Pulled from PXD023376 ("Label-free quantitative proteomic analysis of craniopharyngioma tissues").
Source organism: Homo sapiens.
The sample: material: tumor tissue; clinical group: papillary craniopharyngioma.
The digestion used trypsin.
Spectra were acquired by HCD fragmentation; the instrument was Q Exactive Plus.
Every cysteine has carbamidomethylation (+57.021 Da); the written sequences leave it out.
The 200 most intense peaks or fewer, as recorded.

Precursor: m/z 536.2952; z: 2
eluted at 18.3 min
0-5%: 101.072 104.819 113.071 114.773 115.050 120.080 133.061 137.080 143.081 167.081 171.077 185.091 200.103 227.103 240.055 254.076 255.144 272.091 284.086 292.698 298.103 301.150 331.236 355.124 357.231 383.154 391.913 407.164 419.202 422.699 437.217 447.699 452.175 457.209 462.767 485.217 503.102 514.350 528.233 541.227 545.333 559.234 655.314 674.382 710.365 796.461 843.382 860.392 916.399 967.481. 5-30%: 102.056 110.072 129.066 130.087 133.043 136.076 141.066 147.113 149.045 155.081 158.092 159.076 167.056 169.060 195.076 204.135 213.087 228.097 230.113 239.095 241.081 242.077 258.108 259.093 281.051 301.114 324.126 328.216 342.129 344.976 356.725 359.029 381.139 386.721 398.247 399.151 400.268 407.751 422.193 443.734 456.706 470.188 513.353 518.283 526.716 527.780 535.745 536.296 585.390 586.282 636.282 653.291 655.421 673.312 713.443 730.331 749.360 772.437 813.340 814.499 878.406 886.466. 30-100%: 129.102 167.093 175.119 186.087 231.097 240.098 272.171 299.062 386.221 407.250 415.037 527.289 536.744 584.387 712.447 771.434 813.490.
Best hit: EETGAALKPR
Confidence: 99%
Calculated monoisotopic mass: 1070.5720 Da
Bond coverage: 8 of 9
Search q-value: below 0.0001
Protein's organism: Homo sapiens
Observed mass: 1070.576 Da
Residues the ladder does not order: none
Ions assigned:
y(5)	584.387
y(8)	813.490
y(7)	712.447
y(8)²⁺	407.250
y(1)	175.119
a(2)	231.097
precursor-H2O²⁺	527.289
y(2)	272.171
y(4)	513.353
precursor²⁺	536.296
y(1)-NH3	158.092
b(2)	259.093
y(3)	400.268
b(2)-H2O	241.081
b(4)-H2O	399.151
y(6)	655.421
y(7)²⁺	356.725
b(5)-H2O	470.188
a(1)	102.056
precursor-NH3²⁺	527.780
y(8) 13C	814.499
y(8)²⁺ 13C	407.751
y(6)²⁺	328.216
internal TGA	230.113
y(8)-H2O²⁺	398.247
y(5) 13C	585.390
b(3)-H2O	342.129
internal GAA	200.103
internal TGAA	301.150
y(5)²⁺	292.698
b(6)-H2O	541.227
y(9)-H2O²⁺	462.767
b(6)	559.234
y(8)-NH3	796.461
y(2)-NH3	255.144
Another precursor seems to contribute: NADPEELKR [z=2] - b(2) 186.087, b(3) 301.114, y(5) 674.382, y(6) 771.434, y(7) 886.466